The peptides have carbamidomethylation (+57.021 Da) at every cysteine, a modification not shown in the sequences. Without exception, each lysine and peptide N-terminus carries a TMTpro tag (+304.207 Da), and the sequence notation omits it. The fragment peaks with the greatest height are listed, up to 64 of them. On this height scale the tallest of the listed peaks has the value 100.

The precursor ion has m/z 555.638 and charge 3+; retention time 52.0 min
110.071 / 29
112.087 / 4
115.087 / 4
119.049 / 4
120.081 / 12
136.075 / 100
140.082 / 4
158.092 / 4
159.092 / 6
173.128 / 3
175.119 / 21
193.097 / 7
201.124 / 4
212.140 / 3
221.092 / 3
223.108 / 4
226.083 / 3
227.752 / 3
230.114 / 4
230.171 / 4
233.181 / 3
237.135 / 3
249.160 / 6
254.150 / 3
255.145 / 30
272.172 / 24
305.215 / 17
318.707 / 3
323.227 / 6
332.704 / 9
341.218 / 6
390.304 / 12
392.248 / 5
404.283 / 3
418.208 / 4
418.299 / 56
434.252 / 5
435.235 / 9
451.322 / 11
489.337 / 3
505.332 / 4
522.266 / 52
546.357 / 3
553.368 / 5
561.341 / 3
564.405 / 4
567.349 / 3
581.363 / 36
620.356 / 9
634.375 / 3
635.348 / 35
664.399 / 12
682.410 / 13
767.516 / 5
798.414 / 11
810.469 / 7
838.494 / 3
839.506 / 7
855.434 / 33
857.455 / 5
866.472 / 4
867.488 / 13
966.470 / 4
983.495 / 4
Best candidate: LYTQGYISYPR
Posterior probability: 99%
Chemical formula: C72[13C]7H118N16[15N]2O21
Calculated mass: 1663.8894 Da
Intensity explained: 73%
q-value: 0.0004
Precursor neutral mass: 1663.892 Da
Order not fixed by the main ion series: none
Matched peaks:
m/z 112.087: R-NH3 immonium
m/z 136.075: Y immonium
m/z 158.092: y1-NH3
m/z 173.128: internal-IS-CO
m/z 175.119: y1
m/z 193.097: internal-GY-CO
m/z 201.124: internal-IS
m/z 221.092: internal-GY
m/z 230.114: internal-TQ
m/z 255.145: y2-NH3
m/z 272.172: y2
m/z 305.215: cleaved tag
m/z 390.304: a1
m/z 418.208: y3-NH3
m/z 418.299: b1
m/z 435.235: y3
m/z 522.266: y4
m/z 553.368: a2
m/z 581.363: b2
m/z 635.348: y5
m/z 664.399: b3-H2O
m/z 682.410: b3
m/z 798.414: y6
m/z 810.469: b4
m/z 855.434: y7
m/z 867.488: b5
m/z 966.470: y8-NH3
m/z 983.495: y8

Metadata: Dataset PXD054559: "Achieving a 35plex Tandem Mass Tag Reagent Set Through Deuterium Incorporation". Sample origin: Homo sapiens. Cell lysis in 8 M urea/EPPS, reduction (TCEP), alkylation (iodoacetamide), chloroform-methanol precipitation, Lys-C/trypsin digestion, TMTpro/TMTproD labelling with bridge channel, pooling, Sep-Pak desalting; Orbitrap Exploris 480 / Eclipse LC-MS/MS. Digestion: trypsin. Note that fragmentation was by HCD.